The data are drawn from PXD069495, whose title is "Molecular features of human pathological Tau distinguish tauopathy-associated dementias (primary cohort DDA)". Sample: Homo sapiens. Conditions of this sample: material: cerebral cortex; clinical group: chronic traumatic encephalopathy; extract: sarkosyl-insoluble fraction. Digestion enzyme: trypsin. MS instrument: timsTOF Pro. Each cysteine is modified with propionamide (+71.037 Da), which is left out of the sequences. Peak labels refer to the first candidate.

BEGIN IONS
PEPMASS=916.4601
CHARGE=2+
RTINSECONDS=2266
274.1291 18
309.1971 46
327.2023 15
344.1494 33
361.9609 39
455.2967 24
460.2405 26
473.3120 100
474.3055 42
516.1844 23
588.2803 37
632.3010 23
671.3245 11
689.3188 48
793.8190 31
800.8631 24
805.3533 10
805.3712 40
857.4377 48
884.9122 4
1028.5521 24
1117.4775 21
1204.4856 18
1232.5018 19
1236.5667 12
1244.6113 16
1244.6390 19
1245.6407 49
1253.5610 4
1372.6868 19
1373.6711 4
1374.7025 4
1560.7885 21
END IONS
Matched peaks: y(4) 473.3120 | y(9) 1028.5521 | y(11) 1244.6390 | y(12) 1372.6868 | b(5) 588.2803 | b(6) 689.3188 | b(10) 1117.4775 | y(4)-H2O 455.2967 | b(6)-H2O 671.3245 | PTK internal 327.2023
Candidate peptides:
- CVSVQTDPTDEIPTKK | 90%
Molecular formula: C77H130N20O29S
Precursor error: +1.3 ppm
Explained intensity: 36%
Bond coverage: 6 of 15